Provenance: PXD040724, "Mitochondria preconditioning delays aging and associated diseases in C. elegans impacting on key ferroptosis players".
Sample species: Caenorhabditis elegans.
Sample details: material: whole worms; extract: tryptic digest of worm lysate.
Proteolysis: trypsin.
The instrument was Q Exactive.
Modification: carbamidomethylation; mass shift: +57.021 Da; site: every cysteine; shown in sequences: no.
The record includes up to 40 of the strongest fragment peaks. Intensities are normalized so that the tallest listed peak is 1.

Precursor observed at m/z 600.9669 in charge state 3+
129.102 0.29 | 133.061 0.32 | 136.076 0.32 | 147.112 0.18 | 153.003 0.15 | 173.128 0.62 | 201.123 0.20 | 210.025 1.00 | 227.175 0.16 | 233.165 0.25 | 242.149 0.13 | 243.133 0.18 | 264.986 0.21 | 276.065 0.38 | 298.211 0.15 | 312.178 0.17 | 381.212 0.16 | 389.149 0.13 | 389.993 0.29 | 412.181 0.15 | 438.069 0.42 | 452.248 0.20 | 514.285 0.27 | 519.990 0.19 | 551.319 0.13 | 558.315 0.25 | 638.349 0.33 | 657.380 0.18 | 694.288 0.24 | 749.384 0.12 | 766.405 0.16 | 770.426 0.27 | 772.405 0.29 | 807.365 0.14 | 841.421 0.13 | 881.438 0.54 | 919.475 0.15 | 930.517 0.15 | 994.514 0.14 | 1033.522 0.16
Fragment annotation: 147.112 -> y1; 381.212 -> y3; 452.248 -> y4; 551.319 -> y5; 638.349 -> y6; 766.405 -> y7; 881.438 -> y8; 994.514 -> y9; 389.149 -> b3; 694.288 -> b6; 807.365 -> b7; 129.102 -> y1-H2O; 201.123 -> y2-NH3; 749.384 -> y7-NH3; 298.211 -> int. ALI; 136.076 -> imm Y
Likeliest peptide: MEQYAALIDQSVAYAK (0.99)
Molecular formula: C80H125N19O26S
Explained intensity: 34%
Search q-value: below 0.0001
Protein match: Transaldolase (tald-1, Q966C7)
Location: 44-59
Protein's organism: Caenorhabditis elegans
Measured neutral mass: 1799.879 Da